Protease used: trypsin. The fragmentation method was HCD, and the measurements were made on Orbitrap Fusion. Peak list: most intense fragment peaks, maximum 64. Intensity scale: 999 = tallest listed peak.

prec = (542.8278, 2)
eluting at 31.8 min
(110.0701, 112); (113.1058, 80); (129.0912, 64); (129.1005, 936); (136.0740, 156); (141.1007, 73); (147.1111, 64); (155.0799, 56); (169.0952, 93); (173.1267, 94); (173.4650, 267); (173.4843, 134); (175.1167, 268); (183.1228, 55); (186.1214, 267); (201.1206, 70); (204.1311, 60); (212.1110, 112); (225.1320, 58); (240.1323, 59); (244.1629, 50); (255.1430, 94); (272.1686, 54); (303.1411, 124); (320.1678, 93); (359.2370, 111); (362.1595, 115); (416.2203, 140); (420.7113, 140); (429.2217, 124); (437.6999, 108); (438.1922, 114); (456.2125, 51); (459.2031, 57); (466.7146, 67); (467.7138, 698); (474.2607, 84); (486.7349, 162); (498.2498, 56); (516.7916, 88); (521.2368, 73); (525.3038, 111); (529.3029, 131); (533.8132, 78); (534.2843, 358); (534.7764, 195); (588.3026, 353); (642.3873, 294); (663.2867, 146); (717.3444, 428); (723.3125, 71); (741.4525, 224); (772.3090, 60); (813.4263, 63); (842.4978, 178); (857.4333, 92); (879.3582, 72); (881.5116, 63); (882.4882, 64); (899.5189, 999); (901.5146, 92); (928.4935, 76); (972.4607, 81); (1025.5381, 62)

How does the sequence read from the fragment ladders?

The precursor ion (m/z 542.8278, charge 2+) has a neutral mass of 1083.641 Da.

For the y series, read from the C-terminus and start from water plus a proton (19.018):
y1 175.1167: +156.0989 = R
y2 272.1686: +97.0519 = P
y4 416.2203: +144.0517 = a gap that may be G + S (this step gives no order)
y5 529.3029: +113.0826 = L/I
y6 642.3873: +113.0844 = L/I
y7 741.4525: +99.0652 = V
y8 842.4978: +101.0453 = T
y9 899.5189: +57.0211 = G
Remainder from the last y ion to MH+: 185.13 = a gap that may be G + K (this step gives no order)

These steps get as far as [185.13]GTVLL[144.0517]PR, leaving the gaps open. L = Leu or Ile.

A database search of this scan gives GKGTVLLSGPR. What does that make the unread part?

GK weighs 185.116, for the gap of 185.13.
SG weighs 144.053, for the gap of 144.0517.
The whole peptide comes to 1083.640 Da, against 1083.641 measured.

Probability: 99%
Identified fragments: 169.0952 is b2-NH3, 175.1167 is y1, 186.1214 is b2, 225.1320 is b3-H2O, 255.1430 is y2-NH3, 272.1686 is y2, 416.2203 is y4, 529.3029 is y5, 533.8132 is precursor-H2O²⁺, 642.3873 is y6, 741.4525 is y7, 842.4978 is y8, 881.5116 is y9-H2O, 882.4882 is y9-NH3, 899.5189 is y9